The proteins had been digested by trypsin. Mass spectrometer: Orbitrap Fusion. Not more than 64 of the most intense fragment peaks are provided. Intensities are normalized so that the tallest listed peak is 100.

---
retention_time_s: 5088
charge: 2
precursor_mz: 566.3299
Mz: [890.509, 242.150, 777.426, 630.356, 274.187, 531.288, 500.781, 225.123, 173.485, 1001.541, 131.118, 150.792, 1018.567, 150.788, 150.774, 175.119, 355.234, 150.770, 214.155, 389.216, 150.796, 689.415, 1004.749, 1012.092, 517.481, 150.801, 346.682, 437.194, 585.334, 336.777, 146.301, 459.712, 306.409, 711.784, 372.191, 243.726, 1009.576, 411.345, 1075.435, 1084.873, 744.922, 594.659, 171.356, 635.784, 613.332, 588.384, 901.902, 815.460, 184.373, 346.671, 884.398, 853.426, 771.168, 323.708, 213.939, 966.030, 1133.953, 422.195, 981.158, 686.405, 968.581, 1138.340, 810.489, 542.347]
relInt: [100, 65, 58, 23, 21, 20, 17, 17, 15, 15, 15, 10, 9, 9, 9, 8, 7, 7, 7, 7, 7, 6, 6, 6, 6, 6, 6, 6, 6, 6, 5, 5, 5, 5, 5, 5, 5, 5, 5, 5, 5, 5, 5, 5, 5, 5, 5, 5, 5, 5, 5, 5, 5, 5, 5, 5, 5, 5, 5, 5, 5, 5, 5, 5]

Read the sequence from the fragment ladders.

A precursor at m/z 566.3299 with charge 2+ means a neutral mass of 1130.645 Da.

y ions in order from the C-terminus, measured from water plus a proton (19.018):
y1 175.119: +156.101 = R
y2 274.187: +99.068 = V
y4 531.288: +257.101 = a gap that could be A + W, or E + Q
y5 630.356: +99.068 = V
y6 777.426: +147.070 = F
y7 890.509: +113.083 = L/I
y8 1018.567: +128.058 = Q
From the final y ion to the full peptide (MH+): 113.09 = L/I

b-ion ladder, read starting at the N-terminus, from a single proton (1.007):
b2 242.150: +241.143 = a gap that could be L/I + Q
b3 355.234: +113.084 = L/I

Reading, N- to C-terminus: LQLFV(257.101 Da)VR (unresolved stretches are given as masses). Read L as L or I.

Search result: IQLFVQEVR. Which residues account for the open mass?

QE accounts for the 257.101 gap (calc. 257.101).
Its calculated mass is 1130.645 Da, and the precursor gives 1130.645.

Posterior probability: 99%
Fragment ions: 175.119 -> y1, 214.155 -> a2, 225.123 -> b2-NH3, 242.150 -> b2, 274.187 -> y2, 355.234 -> b3, 389.216 -> y6++, 500.781 -> y8-H2O++, 531.288 -> y4, 613.332 -> y5-NH3, 630.356 -> y5, 777.426 -> y6, 890.509 -> y7, 1001.541 -> y8-NH3, 1018.567 -> y8